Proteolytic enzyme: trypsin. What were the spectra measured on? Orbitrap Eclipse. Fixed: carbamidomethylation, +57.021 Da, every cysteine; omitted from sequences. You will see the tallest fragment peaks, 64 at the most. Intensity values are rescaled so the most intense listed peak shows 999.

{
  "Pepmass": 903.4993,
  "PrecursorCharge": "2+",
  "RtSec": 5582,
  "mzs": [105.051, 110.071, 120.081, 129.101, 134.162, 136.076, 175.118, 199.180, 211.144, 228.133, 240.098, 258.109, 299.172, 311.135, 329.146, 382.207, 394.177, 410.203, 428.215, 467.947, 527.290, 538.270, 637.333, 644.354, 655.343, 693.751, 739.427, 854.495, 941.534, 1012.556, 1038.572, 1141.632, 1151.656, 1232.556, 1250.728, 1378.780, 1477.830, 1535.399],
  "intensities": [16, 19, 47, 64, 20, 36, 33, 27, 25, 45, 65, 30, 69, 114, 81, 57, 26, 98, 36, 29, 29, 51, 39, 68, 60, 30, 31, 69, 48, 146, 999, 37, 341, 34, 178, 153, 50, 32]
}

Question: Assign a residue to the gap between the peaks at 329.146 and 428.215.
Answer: The gap equals 99.069 and corresponds to valine (V), which has a residue mass of 99.068.

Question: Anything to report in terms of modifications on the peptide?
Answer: The answer is no.

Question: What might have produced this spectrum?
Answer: EQAVQVLPSPLPVSWR - near certain

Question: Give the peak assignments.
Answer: {"y_9": 1038.572, "y_10": 1151.656, "y_11": 1250.728, "y_12": 1378.780, "b_3-H2O": 311.135, "b_4-H2O": 410.203, "b_3": 329.146, "internal QAV": 299.172, "y_7": 854.495, "y_5": 644.354, "b_2-H2O": 240.098, "b_6": 655.343, "b_5-H2O": 538.270, "y_8": 941.534, "internal VQ": 228.133, "b_6-H2O": 637.333, "b_4": 428.215, "y_1": 175.118, "y_13++": 739.427, "b_2": 258.109, "internal LP": 211.144}